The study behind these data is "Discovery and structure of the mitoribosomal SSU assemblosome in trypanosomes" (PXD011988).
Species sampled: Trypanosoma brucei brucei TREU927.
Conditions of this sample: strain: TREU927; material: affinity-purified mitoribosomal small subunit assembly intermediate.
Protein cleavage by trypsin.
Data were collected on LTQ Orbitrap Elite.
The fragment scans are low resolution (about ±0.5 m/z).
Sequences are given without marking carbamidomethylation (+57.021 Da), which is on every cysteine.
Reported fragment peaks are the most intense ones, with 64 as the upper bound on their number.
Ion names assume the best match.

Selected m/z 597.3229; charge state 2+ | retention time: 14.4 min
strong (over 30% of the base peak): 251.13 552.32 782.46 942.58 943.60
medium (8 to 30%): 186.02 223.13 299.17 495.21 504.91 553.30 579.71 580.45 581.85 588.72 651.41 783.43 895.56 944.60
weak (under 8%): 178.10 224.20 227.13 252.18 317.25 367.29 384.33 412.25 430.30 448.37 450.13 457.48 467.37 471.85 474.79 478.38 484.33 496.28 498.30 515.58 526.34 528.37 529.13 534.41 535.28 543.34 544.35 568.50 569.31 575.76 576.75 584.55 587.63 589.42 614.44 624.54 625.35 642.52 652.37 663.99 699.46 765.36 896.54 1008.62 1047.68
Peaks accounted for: 495.21 y4 | 552.32 y5 | 651.41 y6 | 782.46 y7 | 895.56 y8 | 448.37 y8++ | 1008.62 y9 | 504.91 y9++ | 186.02 b2 | 299.17 b3 | 412.25 b4 | 543.34 b5 | 642.52 b6 | 699.46 b7 | 1047.68 b10 | 478.38 y4-NH3 | 535.28 y5-NH3 | 765.36 y7-NH3 | 526.34 b5-NH3 | 624.54 b6-H2O | 625.35 b6-NH3 | 384.33 a4 | 614.44 a6 | 496.28 y4 isotope | 544.35 b5 isotope | 553.30 y5 isotope | 652.37 y6 isotope | 783.43 y7 isotope | 896.54 y8 isotope
Proposed peptides:
1) GQLLMVGPNHK (confidence 0.90)
PTMs: none
Elemental formula: C52H88N16O14S
Calculated mass: 1192.6387 Da
Precursor error: -6.2 ppm
Protein match: tRNA/rRNA methyltransferase SpoU type domain-containing protein (Tb09.211.3800, Q38DC9)
Protein's organism: Trypanosoma brucei